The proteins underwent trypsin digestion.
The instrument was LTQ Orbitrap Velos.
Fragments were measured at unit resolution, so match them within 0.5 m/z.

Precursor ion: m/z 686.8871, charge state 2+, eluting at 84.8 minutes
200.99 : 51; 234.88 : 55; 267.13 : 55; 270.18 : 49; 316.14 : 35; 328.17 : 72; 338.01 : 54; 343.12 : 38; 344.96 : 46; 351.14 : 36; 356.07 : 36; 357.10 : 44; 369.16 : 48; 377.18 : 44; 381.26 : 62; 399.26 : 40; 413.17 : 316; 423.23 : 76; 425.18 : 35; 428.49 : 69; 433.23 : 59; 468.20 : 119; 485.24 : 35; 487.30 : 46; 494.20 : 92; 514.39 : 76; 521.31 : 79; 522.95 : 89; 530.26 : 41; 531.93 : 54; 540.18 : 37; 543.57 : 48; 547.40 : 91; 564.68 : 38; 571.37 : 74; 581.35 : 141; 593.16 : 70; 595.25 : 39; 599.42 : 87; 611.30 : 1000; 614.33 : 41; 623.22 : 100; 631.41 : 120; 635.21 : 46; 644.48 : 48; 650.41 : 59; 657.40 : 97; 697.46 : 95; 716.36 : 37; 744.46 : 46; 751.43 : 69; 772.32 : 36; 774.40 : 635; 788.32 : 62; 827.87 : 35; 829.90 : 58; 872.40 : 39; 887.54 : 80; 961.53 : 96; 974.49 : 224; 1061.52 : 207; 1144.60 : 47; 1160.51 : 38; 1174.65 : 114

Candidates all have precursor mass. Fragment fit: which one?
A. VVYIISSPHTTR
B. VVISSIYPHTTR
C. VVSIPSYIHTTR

B = VVISSIYPHTTR. Per candidate, the matched b and y ions number 5 for A, 11 for B and 7 for C.

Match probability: 99%
Assigned peaks: 377.18 (y3), 381.26 (b4-H2O), 399.26 (b4), 468.20 (b5-H2O), 514.39 (y4), 571.37 (a6), 581.35 (b6-H2O), 599.42 (b6), 611.30 (y5), 744.46 (b7-H2O), 774.40 (y6), 887.54 (y7), 974.49 (y8), 1061.52 (y9), 1174.65 (y10)